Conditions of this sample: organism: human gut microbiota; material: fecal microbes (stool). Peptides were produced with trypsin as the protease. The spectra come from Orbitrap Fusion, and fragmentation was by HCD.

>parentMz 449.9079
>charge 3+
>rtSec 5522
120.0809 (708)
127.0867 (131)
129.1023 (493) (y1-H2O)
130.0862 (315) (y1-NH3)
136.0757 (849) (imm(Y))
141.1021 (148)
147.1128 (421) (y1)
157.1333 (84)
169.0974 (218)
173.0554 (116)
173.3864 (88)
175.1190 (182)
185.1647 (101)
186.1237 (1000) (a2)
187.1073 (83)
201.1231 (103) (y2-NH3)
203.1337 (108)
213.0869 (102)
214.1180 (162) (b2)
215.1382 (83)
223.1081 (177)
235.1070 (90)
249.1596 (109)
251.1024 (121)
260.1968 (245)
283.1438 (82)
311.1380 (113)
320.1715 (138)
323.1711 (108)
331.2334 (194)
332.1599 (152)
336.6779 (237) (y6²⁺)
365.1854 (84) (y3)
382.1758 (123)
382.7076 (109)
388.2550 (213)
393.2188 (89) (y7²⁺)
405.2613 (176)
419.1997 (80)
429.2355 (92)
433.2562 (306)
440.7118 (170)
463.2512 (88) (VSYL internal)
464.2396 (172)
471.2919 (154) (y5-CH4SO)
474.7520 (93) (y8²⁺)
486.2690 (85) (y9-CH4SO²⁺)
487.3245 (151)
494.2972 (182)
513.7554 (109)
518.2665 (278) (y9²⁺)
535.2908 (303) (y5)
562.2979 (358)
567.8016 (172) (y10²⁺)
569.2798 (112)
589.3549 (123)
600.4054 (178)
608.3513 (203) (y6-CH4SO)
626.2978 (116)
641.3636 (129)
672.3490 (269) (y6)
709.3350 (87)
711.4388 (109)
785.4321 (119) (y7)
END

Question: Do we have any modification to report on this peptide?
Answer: Yes, list oxidation on M10.

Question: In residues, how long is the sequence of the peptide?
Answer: Peptide length = 12 residues.

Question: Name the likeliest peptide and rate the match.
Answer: NVVSYLHGLM(+15.99)AK
Reliability: confident

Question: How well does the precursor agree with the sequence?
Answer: Using the theoretical m/z of 449.9078, one obtains an error of +0.2 ppm.